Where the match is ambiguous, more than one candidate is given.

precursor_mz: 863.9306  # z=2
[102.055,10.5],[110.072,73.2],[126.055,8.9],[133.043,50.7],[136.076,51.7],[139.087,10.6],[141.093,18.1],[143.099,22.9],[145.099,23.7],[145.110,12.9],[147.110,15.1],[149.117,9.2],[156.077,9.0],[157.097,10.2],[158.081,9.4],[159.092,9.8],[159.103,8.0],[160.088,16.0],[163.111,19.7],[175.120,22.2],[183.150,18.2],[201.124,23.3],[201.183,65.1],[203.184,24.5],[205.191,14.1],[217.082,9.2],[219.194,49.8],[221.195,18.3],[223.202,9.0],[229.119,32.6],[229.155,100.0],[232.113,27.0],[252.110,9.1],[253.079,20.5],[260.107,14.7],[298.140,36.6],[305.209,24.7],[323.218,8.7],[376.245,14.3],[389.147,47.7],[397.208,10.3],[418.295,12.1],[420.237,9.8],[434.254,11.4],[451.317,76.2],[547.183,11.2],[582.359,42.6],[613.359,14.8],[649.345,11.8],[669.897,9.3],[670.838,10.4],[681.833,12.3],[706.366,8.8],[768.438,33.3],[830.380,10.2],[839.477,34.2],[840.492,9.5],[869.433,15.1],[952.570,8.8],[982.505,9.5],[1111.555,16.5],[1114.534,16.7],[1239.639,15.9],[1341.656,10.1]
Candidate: VEC[Carbamidomethyl]VGDDIAWMK[iTRAQ8plex] (99%)
Mods: carbamidomethylation on C3 and an iTRAQ 8-plex tag on K12
Elemental formula: C68[13C]7H119N18[15N]O23S2
Precursor error: +5.4 ppm
Share of listed intensity explained: 28%
Neutral mass: 1725.847 Da
Ion assignments:
imm(E) 102.055
imm(C(cam)) 133.043
imm(W) 159.092
a2 201.124
b2 229.119
b3 389.147
y1 451.317
y2 582.359
y3 768.438
y4 839.477
y5 952.570
y8 1239.639

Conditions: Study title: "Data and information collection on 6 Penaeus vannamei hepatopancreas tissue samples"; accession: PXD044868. The sample originates from Penaeus vannamei. Sample details: material: hepatopancreas; treatment: white spot syndrome virus infection; time: 12 h post infection. Digestion of the proteins employed trypsin. Source instrument: Q Exactive HF.